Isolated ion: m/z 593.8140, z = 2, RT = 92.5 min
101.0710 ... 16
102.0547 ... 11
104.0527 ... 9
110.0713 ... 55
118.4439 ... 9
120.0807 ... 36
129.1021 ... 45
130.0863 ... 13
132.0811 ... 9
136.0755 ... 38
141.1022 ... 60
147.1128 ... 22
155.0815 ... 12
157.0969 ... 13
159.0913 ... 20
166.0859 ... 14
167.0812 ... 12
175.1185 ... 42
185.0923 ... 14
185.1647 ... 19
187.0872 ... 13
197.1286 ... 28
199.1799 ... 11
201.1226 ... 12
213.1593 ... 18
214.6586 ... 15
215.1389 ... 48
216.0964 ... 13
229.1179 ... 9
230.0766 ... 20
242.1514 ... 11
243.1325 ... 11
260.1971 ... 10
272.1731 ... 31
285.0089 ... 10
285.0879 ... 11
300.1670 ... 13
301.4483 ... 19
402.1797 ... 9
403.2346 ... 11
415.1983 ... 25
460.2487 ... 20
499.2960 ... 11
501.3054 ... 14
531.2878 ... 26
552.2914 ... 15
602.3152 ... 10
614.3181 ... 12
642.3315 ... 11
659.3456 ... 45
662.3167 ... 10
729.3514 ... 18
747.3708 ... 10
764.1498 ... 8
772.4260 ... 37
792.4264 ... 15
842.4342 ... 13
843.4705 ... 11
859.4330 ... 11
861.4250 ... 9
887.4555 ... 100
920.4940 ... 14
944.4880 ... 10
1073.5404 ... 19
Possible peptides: {"IWDLQAGVER": "99%"}
Molecular formula: C53H83N15O16; Monoisotopic mass: 1185.6142 Da; Precursor error: -0.7 ppm; Cleavages seen: 8 of 9; Order taken from the database: V8-E9
Fragment assignments: imm(Q) at 101.0710 | imm(E) at 102.0547 | imm(W) at 159.0913 | y1 at 175.1185 | a2 at 272.1731 | b2 at 300.1670 | y3 at 403.2346 | b3 at 415.1983 | y4 at 460.2487 | y5 at 531.2878 | y6-NH3 at 642.3315 | y6 at 659.3456 | y7 at 772.4260 | y8 at 887.4555 | y9 at 1073.5404

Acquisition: Sample species: Sus scrofa domesticus. The protease used was trypsin. The spectra come from Q Exactive HF, and fragmentation was by HCD.